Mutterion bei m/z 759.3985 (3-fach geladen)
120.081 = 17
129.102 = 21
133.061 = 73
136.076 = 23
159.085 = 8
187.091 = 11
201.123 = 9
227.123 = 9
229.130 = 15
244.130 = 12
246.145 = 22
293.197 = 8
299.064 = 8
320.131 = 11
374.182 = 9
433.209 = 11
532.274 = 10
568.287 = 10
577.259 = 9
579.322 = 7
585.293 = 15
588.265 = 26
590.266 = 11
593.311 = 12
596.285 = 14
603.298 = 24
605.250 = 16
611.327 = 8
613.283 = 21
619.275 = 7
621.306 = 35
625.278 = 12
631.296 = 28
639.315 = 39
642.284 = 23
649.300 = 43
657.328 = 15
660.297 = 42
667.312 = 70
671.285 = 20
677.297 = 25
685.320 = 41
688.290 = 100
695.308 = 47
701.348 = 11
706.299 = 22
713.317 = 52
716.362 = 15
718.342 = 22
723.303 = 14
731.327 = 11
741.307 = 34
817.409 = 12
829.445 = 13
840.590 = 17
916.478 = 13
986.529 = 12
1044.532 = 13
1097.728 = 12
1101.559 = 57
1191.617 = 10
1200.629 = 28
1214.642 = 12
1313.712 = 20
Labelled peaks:
133.061,y1 +N
246.145,y2 +I
605.250,b6
718.342,b7 +L
817.409,b8 +V
577.259,a6
120.081,immonium F
Rank 1: ADVDGFLVGGASLKPEFVDIIN (60%)
Observed mass: 2275.174 Da

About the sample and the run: Digestion was done with trypsin.